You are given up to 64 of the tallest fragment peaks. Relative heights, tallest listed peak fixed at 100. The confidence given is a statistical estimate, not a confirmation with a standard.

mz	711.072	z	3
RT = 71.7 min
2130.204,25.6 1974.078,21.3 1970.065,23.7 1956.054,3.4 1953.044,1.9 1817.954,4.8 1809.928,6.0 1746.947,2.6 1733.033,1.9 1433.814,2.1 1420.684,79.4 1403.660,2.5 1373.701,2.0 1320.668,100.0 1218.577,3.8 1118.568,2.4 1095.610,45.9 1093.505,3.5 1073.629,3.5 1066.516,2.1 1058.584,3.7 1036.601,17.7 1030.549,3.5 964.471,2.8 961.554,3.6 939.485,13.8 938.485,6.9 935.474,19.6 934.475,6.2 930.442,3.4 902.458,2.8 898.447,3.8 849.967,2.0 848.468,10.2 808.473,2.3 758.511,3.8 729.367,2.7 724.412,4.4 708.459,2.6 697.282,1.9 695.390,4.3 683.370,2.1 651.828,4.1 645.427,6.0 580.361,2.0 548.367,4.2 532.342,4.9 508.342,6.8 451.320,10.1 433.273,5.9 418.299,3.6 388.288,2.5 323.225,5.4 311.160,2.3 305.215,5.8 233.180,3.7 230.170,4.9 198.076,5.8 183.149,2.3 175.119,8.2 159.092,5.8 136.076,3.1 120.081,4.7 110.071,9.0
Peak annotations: {"451.320": "y1", "1073.629": "y7", "1373.701": "y9", "849.967": "y12++", "433.273": "b1", "532.342": "b2", "645.427": "b3", "758.511": "b4", "1058.584": "b6", "136.076": "imm Y", "305.215": "tag ion"}
ID: [TMTpro]-QVLLYDPQVNSPK[TMTpro], carrying a sodium ion in place of a proton (+21.982 Da) at an undetermined site
Confidence: tentative

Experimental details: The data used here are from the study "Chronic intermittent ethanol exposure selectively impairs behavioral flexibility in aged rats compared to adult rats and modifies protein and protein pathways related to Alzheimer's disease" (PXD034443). Taxon: Rattus norvegicus. The digesting enzyme was trypsin. Measurements were performed with Q Exactive HF as the instrument.